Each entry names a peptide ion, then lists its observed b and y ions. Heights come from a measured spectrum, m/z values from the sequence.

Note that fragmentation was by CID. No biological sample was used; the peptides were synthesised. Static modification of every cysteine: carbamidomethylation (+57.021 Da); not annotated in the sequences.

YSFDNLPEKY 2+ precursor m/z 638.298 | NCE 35
182.081 12 y1
251.103 83 b2
310.176 135 y2
325.181 3 y5++
382.203 1 y6++
398.171 6 b3
439.219 33 y3
513.198 131 b4
513.251 131 y8++
536.271 999 y4
547.761 45 b9++
556.767 21 y9++
627.241 39 b5
649.356 70 y5
740.325 283 b6
763.398 124 y6
837.378 14 b7
878.425 134 y7
966.420 92 b8
1025.494 293 y8
1094.515 84 b9
1112.526 75 y9

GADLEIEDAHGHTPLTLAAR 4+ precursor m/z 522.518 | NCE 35
175.119 2 y1
215.642 6 y4++
244.093 46 b3
246.156 3 y2
266.166 3 y5++
317.193 21 y3
327.194 2 y9+++
357.177 46 b4
371.235 18 y7++
391.888 5 y11+++
415.567 22 y12+++
415.855 22 b12+++
421.758 10 y8++
430.277 11 y4
453.909 20 y13+++
481.888 2 b14+++
486.219 46 b5
496.923 46 y14+++
531.325 16 y5
534.618 130 y15+++
553.265 7 b16+++
577.632 350 y16+++
587.328 4 y11++
590.960 2 b17+++
599.304 10 b6
614.639 3 b18+++
615.327 214 y17+++
622.847 4 y12++
623.278 4 b12++
638.318 2 b19+++
644.409 5 y6
653.669 999 y18+++
673.802 9 b13++
677.348 2 y19+++
680.360 14 y13++
722.329 1 b14++
728.346 6 b7
741.462 12 y7
744.881 13 y14++
778.871 6 b15++
801.423 13 y15++
829.394 11 b16++
842.509 1 y8
843.373 2 b8
865.945 11 y16++
885.936 3 b17++
980.000 1 y18++

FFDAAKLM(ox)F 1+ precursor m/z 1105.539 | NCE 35
313.122 4 y2
410.171 91 b3
426.206 31 y3
481.208 65 b4
552.245 249 b5
554.301 179 y4
625.338 97 y5
680.340 161 b6
696.375 209 y6
793.424 999 b7
811.402 97 y7
940.460 671 b8
958.470 48 y8

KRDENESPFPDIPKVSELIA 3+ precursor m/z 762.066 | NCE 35
285.203 6 b2
316.223 6 y3
322.162 1 b5++
380.234 1 y7++
386.683 8 b6++
400.230 10 b3
428.761 4 y8++
430.199 39 b7++
445.266 4 y4
478.725 27 b8++
485.303 4 y9++
529.273 26 b4
552.259 497 b9++
591.342 66 y11++
600.786 50 b10++
631.366 7 y6
643.316 14 b5
658.299 194 b11++
664.877 15 y12++
713.403 46 y13++
714.841 584 b12++
772.358 48 b6
821.440 3 y15++
827.415 94 b14++
856.514 168 y8
859.390 87 b7
876.949 95 b15++
920.465 17 b16++
942.983 15 y17++
956.443 8 b8
969.598 43 y9
984.987 103 b17++
1000.497 2 y18++
1041.529 999 b18++
1078.547 26 y19++
1084.625 17 y10
1098.071 52 b19++
1103.512 134 b9
1181.678 142 y11
1200.564 1 b10
1315.591 16 b11
1328.746 8 y12
1425.799 9 y13
1428.675 12 b12
1512.831 3 y14

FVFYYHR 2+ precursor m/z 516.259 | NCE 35
175.119 30 y1
247.144 233 b2
312.178 61 y2
319.656 4 y4++
393.190 659 y5++
394.213 87 b3
429.203 2 b6++
442.724 81 y6++
475.241 186 y3
557.276 25 b4
638.305 269 y4
720.339 19 b5
785.373 999 y5
857.398 48 b6
884.441 16 y6

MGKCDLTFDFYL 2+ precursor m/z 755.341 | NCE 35
295.165 421 y2
317.164 41 b3
353.157 7 b6++
442.234 144 y3
477.195 82 b4
477.215 82 b8++
534.728 73 b9++
557.261 117 y4
592.222 242 b5
608.262 365 b10++
661.310 53 y10++
689.794 762 b11++
689.821 762 y11++
704.329 717 y5
705.306 999 b6
805.377 347 y6
806.354 622 b7
918.461 113 y7
953.422 615 b8
1033.488 29 y8
1068.449 649 b9
1193.518 94 y9
1215.517 941 b10
1321.613 33 y10
1378.581 72 b11
1378.635 72 y11

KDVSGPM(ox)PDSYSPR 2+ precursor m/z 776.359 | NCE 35
244.129 61 b2
272.172 60 y2
343.198 110 b3
359.204 77 y3
366.173 6 b7++
411.193 8 y7++
430.230 94 b4
472.213 9 b9++
487.251 125 b5
515.729 9 b10++
522.267 57 y4
533.237 65 y9++
561.748 108 y10++
584.304 16 b6
597.261 9 b11++
605.264 101 y11++
609.299 999 y5
640.777 21 b12++
654.798 62 y12++
689.303 20 b13++
712.312 200 y13++
724.326 33 y6
731.339 202 b7
821.379 698 y7
828.392 7 b8
943.419 603 b9
968.414 27 y8
1030.451 21 b10
1065.467 361 y9
1122.488 371 y10
1193.514 60 b11
1209.521 358 y11
1280.546 85 b12
1308.589 151 y12
1377.599 11 b13
1423.616 123 y13

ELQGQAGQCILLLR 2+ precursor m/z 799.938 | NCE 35
243.134 4 b2
288.203 217 y2
371.193 53 b3
401.287 405 y3
428.214 22 b4
458.276 1 y7++
514.371 430 y4
522.305 3 y9++
556.273 102 b5
586.334 31 y10++
614.845 101 y11++
627.310 292 b6
627.455 292 y5
678.874 493 y12++
684.331 39 b7
735.417 30 y13++
787.486 351 y6
812.390 31 b8
915.544 158 y7
972.420 999 b9
972.566 999 y8
1043.603 825 y9
1085.504 154 b10
1171.662 84 y10
1198.589 256 b11
1228.683 372 y11
1311.673 172 b12
1356.742 8 y12
1424.757 198 b13
1469.826 2 y13

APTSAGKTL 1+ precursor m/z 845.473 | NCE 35
270.145 16 b3
357.177 34 b4
361.245 39 y3
418.266 86 y4
428.214 130 b5
485.235 138 b6
489.303 48 y5
576.335 167 y6
613.330 999 b7
677.383 135 y7
714.378 470 b8
774.436 55 y8